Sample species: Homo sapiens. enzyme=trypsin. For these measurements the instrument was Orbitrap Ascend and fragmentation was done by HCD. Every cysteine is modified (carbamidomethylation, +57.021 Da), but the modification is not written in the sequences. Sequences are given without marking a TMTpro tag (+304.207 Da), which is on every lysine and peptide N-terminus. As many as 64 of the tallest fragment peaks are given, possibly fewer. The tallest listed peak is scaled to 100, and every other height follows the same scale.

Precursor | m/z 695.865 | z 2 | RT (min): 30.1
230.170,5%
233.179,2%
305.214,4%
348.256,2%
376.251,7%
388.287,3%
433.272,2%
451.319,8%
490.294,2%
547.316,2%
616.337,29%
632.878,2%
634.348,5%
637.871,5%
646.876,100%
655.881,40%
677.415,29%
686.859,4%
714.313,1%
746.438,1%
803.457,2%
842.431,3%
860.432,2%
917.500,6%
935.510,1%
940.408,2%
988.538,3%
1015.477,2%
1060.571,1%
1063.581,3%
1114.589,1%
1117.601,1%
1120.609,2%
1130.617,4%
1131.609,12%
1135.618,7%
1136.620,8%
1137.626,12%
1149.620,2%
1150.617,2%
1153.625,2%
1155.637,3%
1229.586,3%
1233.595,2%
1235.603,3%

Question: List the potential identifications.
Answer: {"AGGGS(ph)PEK": "99%"}

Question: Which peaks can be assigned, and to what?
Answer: {"cleaved tag": 305.214, "a1": 348.256, "b1": 376.251, "b2": 433.272, "y1": 451.319, "b3": 490.294, "b4": 547.316, "b5-H3PO4": 616.337, "prec-H3PO4++": 646.876, "y3": 677.415, "prec-H2O++": 686.859, "b5": 714.313, "y4-H3PO4": 746.438, "y5-H3PO4": 803.457, "b7-H3PO4": 842.431, "y7-H3PO4": 917.500, "b7": 940.408, "y7": 1015.477}

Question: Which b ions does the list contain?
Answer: b1, b2, b3, b4, b5 and b7.

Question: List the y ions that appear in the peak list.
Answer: y1, y3 and y7.